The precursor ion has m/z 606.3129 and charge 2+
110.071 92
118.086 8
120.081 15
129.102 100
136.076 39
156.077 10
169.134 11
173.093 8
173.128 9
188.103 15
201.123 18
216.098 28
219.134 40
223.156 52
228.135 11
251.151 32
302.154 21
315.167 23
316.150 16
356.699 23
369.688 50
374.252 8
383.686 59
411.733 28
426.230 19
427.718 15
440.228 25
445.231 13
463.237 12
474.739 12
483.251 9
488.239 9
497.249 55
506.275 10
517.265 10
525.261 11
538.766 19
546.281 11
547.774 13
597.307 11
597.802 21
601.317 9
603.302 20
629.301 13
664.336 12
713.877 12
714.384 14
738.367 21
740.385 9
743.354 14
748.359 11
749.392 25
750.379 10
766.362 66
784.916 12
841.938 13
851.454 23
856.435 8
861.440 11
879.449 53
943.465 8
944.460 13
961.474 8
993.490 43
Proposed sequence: HIGHTGYLNTV, high, 99%
PTMs: none; Molecular formula: C54H82N16O16; Monoisotopic mass: 1210.6095 Da; Explained intensity: 63%; Bond coverage: 8 of 10; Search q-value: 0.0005; Source protein: Small ribosomal subunit protein RACK1 (RACK1, P63244); Neutral mass: 1210.611 Da; Order not shown by the fragments: H1-I2, G3-H4
Peaks accounted for:
m/z 110.071: immonium H
m/z 118.086: y1
m/z 136.076: immonium Y
m/z 188.103: int NT-CO
m/z 201.123: y2-H2O
m/z 216.098: int NT
m/z 219.134: y2
m/z 223.156: a2
m/z 228.135: int LN
m/z 251.151: b2
m/z 302.154: b6++
m/z 315.167: y3-H2O
m/z 316.150: y3-NH3
m/z 383.686: b7++
m/z 440.228: b8++
m/z 445.231: b4
m/z 488.239: b9-H2O++
m/z 497.249: b9++
m/z 538.766: b10-H2O++
m/z 546.281: b5
m/z 547.774: b10++
m/z 597.307: precursor-H2O++
m/z 597.802: precursor-NH3++
m/z 603.302: b6
m/z 738.367: a7
m/z 748.359: b7-H2O
m/z 766.362: b7
m/z 851.454: a8
m/z 861.440: b8-H2O
m/z 879.449: b8
m/z 943.465: y9-H2O
m/z 961.474: y9
m/z 993.490: b9

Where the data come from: Species listed for the study: Escherichia coli and Homo sapiens. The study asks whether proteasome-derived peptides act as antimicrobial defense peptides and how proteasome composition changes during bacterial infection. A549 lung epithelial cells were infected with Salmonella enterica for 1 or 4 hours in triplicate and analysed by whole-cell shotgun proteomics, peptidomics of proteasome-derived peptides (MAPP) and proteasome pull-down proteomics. The analysis was done without digesting the sample with a protease. How were the spectra acquired? On Orbitrap Exploris 480, using HCD.